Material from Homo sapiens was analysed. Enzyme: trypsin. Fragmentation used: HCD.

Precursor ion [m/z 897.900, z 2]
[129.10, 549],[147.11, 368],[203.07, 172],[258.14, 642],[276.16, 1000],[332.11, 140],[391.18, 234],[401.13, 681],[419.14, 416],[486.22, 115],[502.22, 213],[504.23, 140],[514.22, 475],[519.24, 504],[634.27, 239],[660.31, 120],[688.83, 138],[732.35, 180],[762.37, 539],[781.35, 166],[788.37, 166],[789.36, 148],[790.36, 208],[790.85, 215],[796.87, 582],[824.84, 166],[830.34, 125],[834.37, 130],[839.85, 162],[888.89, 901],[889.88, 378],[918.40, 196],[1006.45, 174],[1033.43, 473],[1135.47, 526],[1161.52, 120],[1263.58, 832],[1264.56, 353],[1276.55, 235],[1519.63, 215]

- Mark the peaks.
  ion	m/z
y1	147.11
y2	276.16
y3	391.18
y4	519.24
y5	634.27
y6	762.37
y8	1006.45
y9	1135.47
y10	1263.58
y11(2+)	688.83
y12(2+)	732.35
y13(2+)	796.87
b2	203.07
b3	332.11
b4	419.14
b6	660.31
b7	789.36
b8	918.40
b9	1033.43
b10	1161.52
b11	1276.55
b13	1519.63
b14(2+)	824.84
y1-18	129.10
y2-18	258.14
y4-17	502.22
y13-17(2+)	788.37
b4-18	401.13
b5-18	514.22
p-18(2+)	888.89

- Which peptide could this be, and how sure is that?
  SDESIKEEDKDQDEK
Confidence: confident

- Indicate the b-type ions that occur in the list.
  b2, b3, b4, b6, b7, b8, b9, b10, b11, b13 and b14.

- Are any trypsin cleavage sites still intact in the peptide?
  It contains 2, located after K6 and K10.